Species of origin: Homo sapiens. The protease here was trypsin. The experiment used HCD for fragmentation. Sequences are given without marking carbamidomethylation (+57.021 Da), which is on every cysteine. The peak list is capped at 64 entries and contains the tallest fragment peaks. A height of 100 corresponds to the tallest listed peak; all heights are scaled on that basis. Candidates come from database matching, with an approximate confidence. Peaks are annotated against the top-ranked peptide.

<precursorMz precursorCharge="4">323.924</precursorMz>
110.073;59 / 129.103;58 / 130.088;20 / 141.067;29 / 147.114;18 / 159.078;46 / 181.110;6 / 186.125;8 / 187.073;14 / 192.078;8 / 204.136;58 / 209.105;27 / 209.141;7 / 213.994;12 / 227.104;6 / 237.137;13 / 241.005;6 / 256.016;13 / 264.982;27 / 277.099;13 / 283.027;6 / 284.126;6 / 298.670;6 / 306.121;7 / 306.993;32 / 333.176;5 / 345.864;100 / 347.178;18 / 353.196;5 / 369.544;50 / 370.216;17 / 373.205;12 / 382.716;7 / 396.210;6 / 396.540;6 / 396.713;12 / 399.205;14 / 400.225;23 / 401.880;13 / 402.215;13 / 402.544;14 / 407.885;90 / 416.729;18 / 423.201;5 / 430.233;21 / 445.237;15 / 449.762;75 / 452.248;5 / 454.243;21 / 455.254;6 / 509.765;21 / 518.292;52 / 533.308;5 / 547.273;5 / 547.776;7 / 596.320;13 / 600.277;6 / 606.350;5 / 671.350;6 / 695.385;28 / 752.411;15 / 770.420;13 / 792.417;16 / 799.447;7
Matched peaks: y1 +K = 147.114; y2 +G = 204.136; y3 +E = 333.176; y4 +P = 430.233; y7 +NRV = 799.447; y7^2+ = 400.225; y8^2+ +V = 449.762; y9^2+ +H = 518.292; y9^3+ = 345.864; y10^3+ +A = 369.544; y11^3+ +D = 407.885; b2 +AD = 187.073; y1-H2O = 129.103; y1-NH3 = 130.088; y2-H2O = 186.125; a2 = 159.078; int(AH-CO) = 181.110; int(AH) = 209.105; int(HV-CO) = 209.141; int(PE) = 227.104; int(HV) = 237.137; int(PEG) = 284.126; int(DAHV) = 423.201; immonium H = 110.073
Likeliest peptide: ADAHVNRVPEGK, probability 99%
Modified residues: none
Formula: C54H89N19O18
Theoretical neutral mass: 1291.6633 Da
Source protein: GRAM domain-containing protein 2B (GRAMD2B, Q96HH9)
Taxon: Homo sapiens
Precursor neutral mass: 1291.667 Da
Order not shown by the fragments: N6-V8